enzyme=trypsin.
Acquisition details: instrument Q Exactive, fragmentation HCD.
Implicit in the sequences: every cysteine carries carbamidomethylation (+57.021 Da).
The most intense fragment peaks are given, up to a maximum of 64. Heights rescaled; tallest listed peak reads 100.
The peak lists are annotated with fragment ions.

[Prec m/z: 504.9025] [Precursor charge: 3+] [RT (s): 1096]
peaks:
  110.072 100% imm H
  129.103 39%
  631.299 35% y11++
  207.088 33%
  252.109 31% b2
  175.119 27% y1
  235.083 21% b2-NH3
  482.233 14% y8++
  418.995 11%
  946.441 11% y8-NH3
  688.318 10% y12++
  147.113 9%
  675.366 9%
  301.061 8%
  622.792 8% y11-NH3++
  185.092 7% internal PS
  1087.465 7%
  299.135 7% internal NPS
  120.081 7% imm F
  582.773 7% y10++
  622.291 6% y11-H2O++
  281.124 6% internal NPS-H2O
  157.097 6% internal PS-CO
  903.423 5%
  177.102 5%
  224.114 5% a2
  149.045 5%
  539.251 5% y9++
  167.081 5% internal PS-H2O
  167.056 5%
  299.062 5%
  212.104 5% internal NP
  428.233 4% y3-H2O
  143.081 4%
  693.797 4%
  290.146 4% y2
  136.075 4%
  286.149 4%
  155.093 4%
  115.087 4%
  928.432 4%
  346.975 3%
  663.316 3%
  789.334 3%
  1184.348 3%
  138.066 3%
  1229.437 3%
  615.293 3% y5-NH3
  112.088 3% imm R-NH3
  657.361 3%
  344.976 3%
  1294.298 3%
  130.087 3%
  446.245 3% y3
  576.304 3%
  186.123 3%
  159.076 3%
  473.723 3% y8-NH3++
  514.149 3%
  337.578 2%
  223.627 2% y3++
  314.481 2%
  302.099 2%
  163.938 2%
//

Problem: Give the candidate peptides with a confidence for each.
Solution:
* HNPSNPSFADRDR | 0.99

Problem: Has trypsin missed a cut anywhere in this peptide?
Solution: The enzyme failed to cut after R11, giving a count of 1.

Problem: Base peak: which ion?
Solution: The annotation at m/z 110.072 is imm H, which stands for the immonium ion of histidine.